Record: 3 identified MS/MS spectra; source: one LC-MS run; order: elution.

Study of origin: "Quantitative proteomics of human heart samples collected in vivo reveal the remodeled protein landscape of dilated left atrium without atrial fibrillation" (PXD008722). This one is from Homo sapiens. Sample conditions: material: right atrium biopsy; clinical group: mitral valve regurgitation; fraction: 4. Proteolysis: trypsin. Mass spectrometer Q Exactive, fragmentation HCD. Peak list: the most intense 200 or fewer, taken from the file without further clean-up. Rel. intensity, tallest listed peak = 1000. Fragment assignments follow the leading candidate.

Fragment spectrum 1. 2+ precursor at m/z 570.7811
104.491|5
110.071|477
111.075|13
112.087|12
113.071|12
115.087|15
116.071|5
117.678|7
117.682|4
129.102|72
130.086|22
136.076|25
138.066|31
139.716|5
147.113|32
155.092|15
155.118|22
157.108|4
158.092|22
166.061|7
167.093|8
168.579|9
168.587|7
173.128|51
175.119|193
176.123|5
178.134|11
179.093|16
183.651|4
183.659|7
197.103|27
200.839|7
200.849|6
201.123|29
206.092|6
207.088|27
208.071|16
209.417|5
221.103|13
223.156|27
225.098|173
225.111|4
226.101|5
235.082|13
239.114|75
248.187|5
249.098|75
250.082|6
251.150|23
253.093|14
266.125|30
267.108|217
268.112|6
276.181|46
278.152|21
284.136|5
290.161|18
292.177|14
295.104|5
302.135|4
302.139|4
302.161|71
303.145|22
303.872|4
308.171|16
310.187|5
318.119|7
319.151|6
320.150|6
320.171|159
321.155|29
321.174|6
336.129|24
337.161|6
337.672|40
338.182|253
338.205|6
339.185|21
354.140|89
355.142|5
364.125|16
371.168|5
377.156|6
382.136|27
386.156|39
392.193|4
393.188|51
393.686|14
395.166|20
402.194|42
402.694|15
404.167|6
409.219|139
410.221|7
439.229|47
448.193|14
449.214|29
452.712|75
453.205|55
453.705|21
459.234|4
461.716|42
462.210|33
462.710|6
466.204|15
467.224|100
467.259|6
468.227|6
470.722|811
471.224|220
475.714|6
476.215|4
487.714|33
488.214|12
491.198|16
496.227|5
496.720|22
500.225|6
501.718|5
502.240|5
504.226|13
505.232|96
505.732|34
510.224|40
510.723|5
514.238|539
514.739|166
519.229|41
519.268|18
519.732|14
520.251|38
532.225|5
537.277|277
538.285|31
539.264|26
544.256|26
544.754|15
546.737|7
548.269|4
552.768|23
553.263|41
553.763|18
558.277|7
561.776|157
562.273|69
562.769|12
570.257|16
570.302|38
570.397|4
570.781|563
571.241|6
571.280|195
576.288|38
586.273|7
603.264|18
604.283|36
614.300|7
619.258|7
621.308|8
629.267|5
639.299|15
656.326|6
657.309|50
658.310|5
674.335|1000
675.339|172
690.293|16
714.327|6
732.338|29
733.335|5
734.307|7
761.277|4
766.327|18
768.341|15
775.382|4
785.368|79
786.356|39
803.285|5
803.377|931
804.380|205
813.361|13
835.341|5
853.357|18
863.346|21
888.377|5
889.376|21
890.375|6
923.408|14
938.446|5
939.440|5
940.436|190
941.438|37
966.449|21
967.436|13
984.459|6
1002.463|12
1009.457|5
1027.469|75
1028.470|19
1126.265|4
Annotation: 110.071: immonium H, 111.075: immonium H 13C, 112.087: immonium R-NH3, 136.076: immonium Y, 157.108: y1-H2O, 158.092: y1-NH3, 173.128: a2, 175.119: y1, 176.123: y1 13C, 197.103: SH-CO internal, 201.123: b2, 207.088: SH-H2O internal, 225.098: SH internal, 225.111: b4-H2O++, 226.101: SH internal 13C, 239.114: HE-CO internal, 249.098: HE-H2O internal, 266.125: HQ internal, 267.108: HE internal, 268.112: HE internal 13C, 310.187: a3, 320.171: b3-H2O, 321.155: y2-NH3, 321.174: b3-H2O 13C, 336.129: SHE-H2O internal, 337.161: HQA internal, 337.672: y5++, 338.182: b3, 339.185: b3 13C, 354.140: SHE internal, 355.142: SHE internal 13C, 377.156: EHQ-H2O internal, 386.156: HEH-H2O internal, 392.193: y3-NH3, 393.188: b7-H2O++, 395.166: EHQ internal, 402.194: b7++, 402.694: b7++ 13C, 404.167: HEH internal, 409.219: y3, 410.221: y3 13C, 439.229: a4, 449.214: b4-H2O, 461.716: y7-H2O++, 462.210: y7-NH3++, 462.710: y7-NH3++ 13C, 466.204: EHQA internal, 467.224: b4, 468.227: b4 13C, 470.722: y7++, 471.224: y7++ 13C, 491.198: SHEH internal, 500.225: HQAY internal, 505.232: y8-H2O++, 505.732: y8-H2O++ 13C, 514.238: y8++, 514.739: y8++ 13C, 519.268: y4-H2O, 520.251: y4-NH3, 532.225: HEHQ internal, 537.277: y4, 538.285: y4 13C, 561.776: precursor-H2O++, 562.273: precursor-H2O++ 13C, 570.781: precursor++, 571.280: precursor++ 13C, 576.288: a5, 586.273: b5-H2O, 604.283: b5, 657.309: y5-NH3, 658.310: y5-NH3 13C, 674.335: y5, 675.339: y5 13C, 714.327: b6-H2O, 732.338: b6, 775.382: a7, 785.368: b7-H2O, 786.356: b7-NH3, 803.377: b7, 804.380: b7 13C, 923.408: y7-NH3, 938.446: a8, 940.436: y7, 941.438: y7 13C, 966.449: b8, 1009.457: y8-H2O, 1027.469: y8, 1028.470: y8 13C
Shortlist:
1. LSHEHQAYR: 0.99
Precursor neutral mass: 1139.548 Da

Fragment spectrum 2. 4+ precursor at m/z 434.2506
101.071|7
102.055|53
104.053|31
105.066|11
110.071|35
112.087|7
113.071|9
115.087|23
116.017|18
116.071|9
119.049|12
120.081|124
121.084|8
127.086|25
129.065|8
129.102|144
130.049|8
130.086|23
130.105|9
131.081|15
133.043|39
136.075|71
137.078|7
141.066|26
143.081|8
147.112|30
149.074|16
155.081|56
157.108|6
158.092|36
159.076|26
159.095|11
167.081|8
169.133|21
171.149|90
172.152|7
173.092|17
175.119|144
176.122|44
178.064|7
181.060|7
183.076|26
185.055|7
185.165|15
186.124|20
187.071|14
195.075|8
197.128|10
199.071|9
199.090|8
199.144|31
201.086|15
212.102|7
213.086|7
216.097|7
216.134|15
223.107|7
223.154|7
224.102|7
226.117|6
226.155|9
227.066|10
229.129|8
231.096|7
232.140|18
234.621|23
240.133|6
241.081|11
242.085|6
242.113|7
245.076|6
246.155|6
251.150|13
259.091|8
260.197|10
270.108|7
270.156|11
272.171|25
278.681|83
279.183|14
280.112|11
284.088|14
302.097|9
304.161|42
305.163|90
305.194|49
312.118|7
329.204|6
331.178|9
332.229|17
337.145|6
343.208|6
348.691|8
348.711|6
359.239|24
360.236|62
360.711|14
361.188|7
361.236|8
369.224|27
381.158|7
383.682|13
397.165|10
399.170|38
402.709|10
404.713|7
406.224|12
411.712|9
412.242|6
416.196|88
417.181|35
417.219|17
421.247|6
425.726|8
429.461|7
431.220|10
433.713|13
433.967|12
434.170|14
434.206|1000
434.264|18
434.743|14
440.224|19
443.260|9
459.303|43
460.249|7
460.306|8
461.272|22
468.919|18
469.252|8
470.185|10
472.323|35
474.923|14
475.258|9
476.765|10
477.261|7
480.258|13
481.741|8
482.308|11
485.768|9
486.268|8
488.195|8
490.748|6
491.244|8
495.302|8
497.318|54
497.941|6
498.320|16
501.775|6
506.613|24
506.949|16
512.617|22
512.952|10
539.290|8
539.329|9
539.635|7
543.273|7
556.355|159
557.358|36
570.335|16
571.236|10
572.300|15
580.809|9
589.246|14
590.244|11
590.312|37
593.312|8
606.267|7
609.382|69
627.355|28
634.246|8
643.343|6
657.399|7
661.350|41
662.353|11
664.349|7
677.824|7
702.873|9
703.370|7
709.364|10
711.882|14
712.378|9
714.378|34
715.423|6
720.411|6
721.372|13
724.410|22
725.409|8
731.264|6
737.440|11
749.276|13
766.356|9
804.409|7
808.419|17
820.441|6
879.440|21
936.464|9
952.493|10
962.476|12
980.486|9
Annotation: 102.055: immonium E, 110.071: immonium H, 112.087: immonium R-NH3, 157.108: y1-H2O, 158.092: y1-NH3, 159.095: y1-NH3 13C, 171.149: a2, 172.152: a2 13C, 175.119: y1, 176.122: y1 13C, 186.124: y5+++, 199.144: b2, 216.097: GTG internal, 232.140: y2, 278.681: y5++, 279.183: y5++ 13C, 329.204: y6++, 343.208: y3-NH3, 348.711: y7-H2O++, 360.236: y3, 361.236: y3 13C, 459.303: y4, 460.306: y4 13C, 474.923: y14+++, 475.258: y14+++ 13C, 501.775: b10-H2O++, 512.617: y15+++, 512.952: y15+++ 13C, 539.290: b11++, 539.329: y5-NH3, 556.355: y5, 557.358: y5 13C, 580.809: b12-H2O++, 657.399: y6, 702.873: y14-H2O++, 703.370: y14-H2O++ 13C, 711.882: y14++, 712.378: y14++ 13C
Shortlist:
1. VVLHRGEAGTGTPVKGR: 0.90
Precursor neutral mass: 1732.973 Da

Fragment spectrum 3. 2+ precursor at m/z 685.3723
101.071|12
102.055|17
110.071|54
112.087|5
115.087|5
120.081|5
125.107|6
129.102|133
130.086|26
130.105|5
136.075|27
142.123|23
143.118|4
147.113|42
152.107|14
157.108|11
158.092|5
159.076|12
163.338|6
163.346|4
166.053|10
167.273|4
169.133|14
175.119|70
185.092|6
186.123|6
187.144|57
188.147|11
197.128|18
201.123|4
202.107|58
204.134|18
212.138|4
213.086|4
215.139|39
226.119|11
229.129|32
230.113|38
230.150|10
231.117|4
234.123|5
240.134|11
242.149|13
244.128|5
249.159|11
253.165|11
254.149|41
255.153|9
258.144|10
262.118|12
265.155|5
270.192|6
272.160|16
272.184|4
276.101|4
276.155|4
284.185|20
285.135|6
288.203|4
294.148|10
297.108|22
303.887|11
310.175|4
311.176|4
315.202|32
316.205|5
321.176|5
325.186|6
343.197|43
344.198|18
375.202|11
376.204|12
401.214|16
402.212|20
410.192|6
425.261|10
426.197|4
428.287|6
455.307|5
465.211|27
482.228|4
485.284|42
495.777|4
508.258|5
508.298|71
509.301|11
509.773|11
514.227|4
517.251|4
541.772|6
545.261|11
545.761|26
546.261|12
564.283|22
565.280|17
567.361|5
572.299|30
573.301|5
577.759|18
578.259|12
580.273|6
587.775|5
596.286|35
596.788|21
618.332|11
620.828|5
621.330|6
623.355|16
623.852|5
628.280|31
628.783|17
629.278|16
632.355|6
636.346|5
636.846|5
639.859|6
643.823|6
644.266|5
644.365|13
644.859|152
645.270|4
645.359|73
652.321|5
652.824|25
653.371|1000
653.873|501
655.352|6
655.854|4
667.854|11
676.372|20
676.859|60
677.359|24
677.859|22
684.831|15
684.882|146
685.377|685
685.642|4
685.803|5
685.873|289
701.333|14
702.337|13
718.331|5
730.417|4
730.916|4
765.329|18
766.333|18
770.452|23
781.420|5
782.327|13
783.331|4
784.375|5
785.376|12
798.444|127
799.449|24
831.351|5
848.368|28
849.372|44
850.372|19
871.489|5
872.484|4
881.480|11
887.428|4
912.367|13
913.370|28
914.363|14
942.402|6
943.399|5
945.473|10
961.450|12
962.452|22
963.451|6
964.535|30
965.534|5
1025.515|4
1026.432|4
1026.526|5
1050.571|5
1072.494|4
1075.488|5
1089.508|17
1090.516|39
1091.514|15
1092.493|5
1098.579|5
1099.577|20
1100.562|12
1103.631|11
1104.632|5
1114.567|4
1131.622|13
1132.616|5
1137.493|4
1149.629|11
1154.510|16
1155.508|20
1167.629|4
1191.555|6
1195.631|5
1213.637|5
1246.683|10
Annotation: 110.071: immonium H, 112.087: immonium R-NH3, 157.108: y1-H2O, 158.092: y1-NH3, 175.119: y1, 270.192: y2-H2O, 288.203: y2, 425.261: y3, 508.298: y4-CH4SO, 509.301: y4-CH4SO 13C, 541.772: b9++, 572.299: y4, 573.301: y4 13C, 653.371: precursor-CH4SO++, 653.873: precursor-CH4SO++ 13C, 676.372: precursor-H2O++, 676.859: precursor-NH3++, 677.359: precursor-NH3++ 13C, 677.859: precursor-NH3++ 13C2, 685.377: precursor++, 685.873: precursor++ 13C, 770.452: a7, 781.420: b7-NH3, 798.444: b7, 799.449: b7 13C, 881.480: b8-CH4SO, 887.428: y7, 945.473: b8, 1050.571: y9-CH4SO, 1114.567: y9, 1131.622: b10-CH4SO, 1132.616: b10-CH4SO 13C, 1167.629: a10, 1195.631: b10, 1213.637: y10
Shortlist:
1. RVNILSDM[+15.9949]HLR: 0.90
Precursor neutral mass: 1368.730 Da
Likely also present: LTGAIM[+15.9949]HYGNM[+15.9949]K (2+), giving 147.113: y1, 215.139: b2, 272.160: b3, 294.148: y2, 343.197: b4, 465.211: y4, 628.280: y5, 912.367: y7